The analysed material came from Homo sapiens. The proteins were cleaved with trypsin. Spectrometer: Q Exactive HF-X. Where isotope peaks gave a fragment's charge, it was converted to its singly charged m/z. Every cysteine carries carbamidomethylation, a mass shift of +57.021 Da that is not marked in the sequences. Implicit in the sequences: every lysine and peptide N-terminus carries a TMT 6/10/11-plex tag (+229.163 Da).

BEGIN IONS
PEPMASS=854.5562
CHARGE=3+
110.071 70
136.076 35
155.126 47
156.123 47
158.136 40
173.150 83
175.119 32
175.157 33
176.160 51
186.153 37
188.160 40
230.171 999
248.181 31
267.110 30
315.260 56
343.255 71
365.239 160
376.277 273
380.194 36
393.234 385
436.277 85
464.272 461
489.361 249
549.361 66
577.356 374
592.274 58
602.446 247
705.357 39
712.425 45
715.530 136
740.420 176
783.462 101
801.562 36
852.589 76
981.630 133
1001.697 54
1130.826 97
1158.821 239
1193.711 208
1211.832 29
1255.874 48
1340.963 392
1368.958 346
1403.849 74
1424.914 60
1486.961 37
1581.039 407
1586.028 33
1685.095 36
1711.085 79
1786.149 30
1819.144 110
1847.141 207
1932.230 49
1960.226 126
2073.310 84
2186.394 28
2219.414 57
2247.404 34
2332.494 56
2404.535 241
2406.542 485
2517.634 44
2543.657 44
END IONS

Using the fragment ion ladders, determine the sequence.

Converting the precursor at m/z 854.5562 (3+) to neutral mass gives 2560.647 Da.

y series | from C-terminus | start H2O + H+ (19.018):
y1 376.277: +357.259 = K(+229.16)
y2 489.361: +113.084 = L/I
y3 602.446: +113.085 = L/I
y4 715.530: +113.084 = L/I
y5 852.589: +137.059 = H
y6 981.630: +129.041 = E
y8 1193.711: +212.081 = a gap, perhaps D + P
y10 1403.849: +210.138 = a gap, perhaps L/I + P
y ion 2219.414: +815.565 = a gap, left open
Spacing between the final y ion and MH+: 342.24 = L/I with the terminal +229.16

The b series goes from the N-terminus, and its starting value is a proton (1.007):
b1 343.255: +342.248 = L/I with the terminal +229.16
b3 801.562: +458.307 = a gap, perhaps K(+229.16) + T
b4 1158.821: +357.259 = K(+229.16)
b5 1255.874: +97.053 = P
b6 1368.958: +113.084 = L/I
b8 1581.039: +212.081 = a gap, perhaps D + P
b10 1847.141: +266.102 = a gap, perhaps E + H
b11 1960.226: +113.085 = L/I
b12 2073.310: +113.084 = L/I
b13 2186.394: +113.084 = L/I
Delta mass, final b ion to full peptide (MH+ minus water): 357.25 = K(+229.16)

From these steps alone: L<458.307>KPL<212.081>EHLLLK. L is written for L/I.

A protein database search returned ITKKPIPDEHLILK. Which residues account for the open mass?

458.307 = TK[TMT6plex] (calculated 458.306)
212.081 = PD (calculated 212.080)
Its calculated mass is 2560.649 Da, and the precursor gives 2560.647.

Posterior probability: 0.99
Ions assigned:
- Imm-H, 110.071
- cleaved tag, 230.171
- a1, 315.260
- b1, 343.255
- y1, 376.277
- int(EHL), 380.194
- y2, 489.361
- int(PDEHL), 592.274
- y3, 602.446
- int(PDEHLI), 705.357
- y4, 715.530
- b3, 801.562
- y5, 852.589
- y6, 981.630
- a4, 1130.826
- b4, 1158.821
- y8, 1193.711
- b5, 1255.874
- a6, 1340.963
- b6, 1368.958
- y10, 1403.849
- b8, 1581.039
- a10, 1819.144
- b10, 1847.141
- a11, 1932.230
- b11, 1960.226
- b12, 2073.310
- b13, 2186.394
- y13, 2219.414